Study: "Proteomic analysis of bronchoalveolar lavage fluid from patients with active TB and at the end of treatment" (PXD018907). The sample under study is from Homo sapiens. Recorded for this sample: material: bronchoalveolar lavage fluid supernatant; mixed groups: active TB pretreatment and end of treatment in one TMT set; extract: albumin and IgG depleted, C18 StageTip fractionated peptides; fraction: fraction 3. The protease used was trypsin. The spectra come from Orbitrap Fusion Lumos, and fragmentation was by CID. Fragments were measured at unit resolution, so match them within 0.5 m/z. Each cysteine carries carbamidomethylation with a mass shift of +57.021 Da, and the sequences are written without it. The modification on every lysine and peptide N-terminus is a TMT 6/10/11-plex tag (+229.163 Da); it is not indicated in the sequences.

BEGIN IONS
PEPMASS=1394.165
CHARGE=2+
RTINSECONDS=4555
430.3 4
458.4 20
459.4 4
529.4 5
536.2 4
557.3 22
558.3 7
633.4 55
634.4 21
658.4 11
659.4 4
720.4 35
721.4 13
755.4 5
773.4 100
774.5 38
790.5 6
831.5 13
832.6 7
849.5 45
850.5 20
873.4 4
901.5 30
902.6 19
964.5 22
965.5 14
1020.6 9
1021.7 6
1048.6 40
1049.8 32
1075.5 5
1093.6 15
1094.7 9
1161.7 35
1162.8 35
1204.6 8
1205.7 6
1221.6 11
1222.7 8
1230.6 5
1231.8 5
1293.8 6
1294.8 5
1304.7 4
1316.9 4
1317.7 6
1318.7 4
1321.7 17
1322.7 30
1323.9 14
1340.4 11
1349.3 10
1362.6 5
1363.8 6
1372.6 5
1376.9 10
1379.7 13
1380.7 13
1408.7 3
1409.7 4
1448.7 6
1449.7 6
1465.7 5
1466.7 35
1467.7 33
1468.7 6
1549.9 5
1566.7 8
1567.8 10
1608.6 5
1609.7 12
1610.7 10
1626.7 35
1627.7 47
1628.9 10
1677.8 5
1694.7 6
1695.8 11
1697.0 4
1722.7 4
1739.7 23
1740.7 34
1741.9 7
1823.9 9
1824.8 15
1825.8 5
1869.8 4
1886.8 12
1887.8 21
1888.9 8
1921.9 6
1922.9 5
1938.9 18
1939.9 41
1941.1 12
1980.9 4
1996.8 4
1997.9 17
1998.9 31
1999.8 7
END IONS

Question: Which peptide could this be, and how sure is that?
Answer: EVVTDQFLCSGTQEDESPCK
Conf.: 0.99

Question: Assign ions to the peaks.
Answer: b5 at 773.4; y3 at 633.4; y5 at 849.5; b7 at 1048.6; b5+i at 774.5; b8 at 1161.7; y11 at 1466.7; y12 at 1626.7; y4 at 720.4; y11+i at 1467.7; b7+i at 1049.8; b6 at 901.5; y9 at 1322.7; y13 at 1739.7; b3 at 557.3; y6 at 964.5; y3+i at 634.4; b2 at 458.4; y5+i at 850.5; b6+i at 902.6; b15 at 1938.9; y15-NH3 at 1997.9; b9 at 1321.7; y7 at 1093.6; y6+i at 965.5; y5-H2O at 831.5; y10 at 1379.7; y4+i at 721.4; y14 at 1886.8; y12-NH3 at 1609.7; y8 at 1221.6; b4 at 658.4; y12-NH3+i at 1610.7; y7+i at 1094.7; a7 at 1020.6; b14 at 1823.9; y8-NH3 at 1204.6; y8+i at 1222.7; b12 at 1566.7; y5-H2O+i at 832.6; b3+i at 558.3; a9 at 1293.8; b15-NH3 at 1921.9; y8-NH3+i at 1205.7; b13 at 1694.7; b5-H2O at 755.4; b13-NH3 at 1677.8; y10-NH3 at 1362.6; y7-H2O at 1075.5; y12-H2O at 1608.6; b11 at 1465.7; b15-NH3+i at 1922.9; a3 at 529.4; y15-H2O at 1996.8; y14-NH3 at 1869.8; b4+i at 659.4; a6 at 873.4; y13-NH3 at 1722.7; a2 at 430.3; b2+i at 459.4; y2 at 536.2; b10 at 1408.7